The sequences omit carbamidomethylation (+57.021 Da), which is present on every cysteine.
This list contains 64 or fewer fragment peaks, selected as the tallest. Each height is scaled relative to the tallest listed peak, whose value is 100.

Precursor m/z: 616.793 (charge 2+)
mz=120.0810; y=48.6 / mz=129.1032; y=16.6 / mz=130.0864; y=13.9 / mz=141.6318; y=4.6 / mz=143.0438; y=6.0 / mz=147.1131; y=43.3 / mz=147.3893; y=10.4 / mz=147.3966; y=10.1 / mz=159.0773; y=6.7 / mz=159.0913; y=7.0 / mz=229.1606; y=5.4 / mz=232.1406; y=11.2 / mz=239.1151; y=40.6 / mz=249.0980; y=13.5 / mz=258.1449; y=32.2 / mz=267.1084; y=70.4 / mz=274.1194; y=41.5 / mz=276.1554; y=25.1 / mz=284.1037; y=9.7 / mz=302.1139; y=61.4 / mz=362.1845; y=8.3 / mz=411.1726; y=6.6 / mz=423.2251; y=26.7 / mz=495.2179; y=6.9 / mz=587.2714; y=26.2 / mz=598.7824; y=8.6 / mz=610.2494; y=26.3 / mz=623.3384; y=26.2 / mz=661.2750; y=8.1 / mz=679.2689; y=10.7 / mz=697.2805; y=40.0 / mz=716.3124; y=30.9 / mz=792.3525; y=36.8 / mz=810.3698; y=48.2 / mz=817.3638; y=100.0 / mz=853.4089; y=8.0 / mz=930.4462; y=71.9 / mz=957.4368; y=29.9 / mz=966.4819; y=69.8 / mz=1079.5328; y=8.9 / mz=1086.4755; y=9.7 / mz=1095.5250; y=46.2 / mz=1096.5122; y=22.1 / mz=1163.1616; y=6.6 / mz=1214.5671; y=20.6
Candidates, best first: {"HELDDSLFEK": "almost certain"}
Intensity explained: 58% | Bonds covered: 8 of 9 | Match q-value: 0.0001 | Species: Trichoplusia ni
Annotated peaks: {"immonium F": 120.0810, "y1-18": 129.1032, "y1-17": 130.0864, "y1": 147.1131, "a2": 239.1151, "b2-18": 249.0980, "y2-18": 258.1449, "b2": 267.1084, "y2": 276.1554, "b3-18": 362.1845, "y3": 423.2251, "b4": 495.2179, "b5": 610.2494, "y5": 623.3384, "b6-18": 679.2689, "b6": 697.2805, "b7-18": 792.3525, "b7": 810.3698, "b8": 957.4368, "y8": 966.4819, "b9": 1086.4755, "y9": 1095.5250}

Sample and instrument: The study's record names Spodoptera frugiperda and Trichoplusia ni. Conditions of this sample: strain: High Five; material: cells; extract: tryptic peptides, high pH reversed-phase prefractionated; method: MaxQuant Andromeda peak list, HCD FTMS. Cleavage enzyme: trypsin. Note that fragments of known charge are reported as if singly charged.